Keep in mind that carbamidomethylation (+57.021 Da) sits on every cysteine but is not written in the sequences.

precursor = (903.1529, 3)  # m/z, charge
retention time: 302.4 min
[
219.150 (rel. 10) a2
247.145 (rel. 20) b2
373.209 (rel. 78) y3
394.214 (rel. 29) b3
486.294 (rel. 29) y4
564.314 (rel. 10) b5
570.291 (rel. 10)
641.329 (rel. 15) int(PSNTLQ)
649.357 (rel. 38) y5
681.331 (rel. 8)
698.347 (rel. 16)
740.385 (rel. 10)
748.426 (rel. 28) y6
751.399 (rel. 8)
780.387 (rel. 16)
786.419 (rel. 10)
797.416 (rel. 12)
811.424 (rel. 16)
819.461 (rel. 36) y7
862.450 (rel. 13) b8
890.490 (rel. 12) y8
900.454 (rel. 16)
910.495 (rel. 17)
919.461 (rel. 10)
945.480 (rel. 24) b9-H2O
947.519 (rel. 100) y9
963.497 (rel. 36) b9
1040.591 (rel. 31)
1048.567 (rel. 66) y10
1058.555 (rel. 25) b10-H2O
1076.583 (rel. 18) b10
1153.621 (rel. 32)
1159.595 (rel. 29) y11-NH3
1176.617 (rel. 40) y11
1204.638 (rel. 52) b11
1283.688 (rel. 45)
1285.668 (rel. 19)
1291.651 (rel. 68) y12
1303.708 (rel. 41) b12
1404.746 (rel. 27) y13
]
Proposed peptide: VFFLGPSNTLQVIDQTGAAVYLPEK - 0.99
Chemical formula: C126H195N29O37
Calculated monoisotopic mass: 2706.4269 Da
Share of listed intensity explained: 75%
Cleavages seen: 18 of 24
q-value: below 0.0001
Measured neutral mass: 2706.437 Da

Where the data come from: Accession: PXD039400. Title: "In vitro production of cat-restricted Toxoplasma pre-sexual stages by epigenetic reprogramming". The study's record names Homo sapiens and Toxoplasma gondii RH. The sample: strain: RH AP2XII-1 mAID / AP2XI-2 mAID; material: infected human foreskin fibroblast cells; genotype: AP2XII-1 and AP2XI-2 conditional double knockdown (auxin-inducible degron); treatment: indole-3-acetic acid (AP2 depletion); time: 48 h; medium: DMEM with 10% fetal bovine serum. The digestion used trypsin. Acquisition instrument: Q Exactive HF.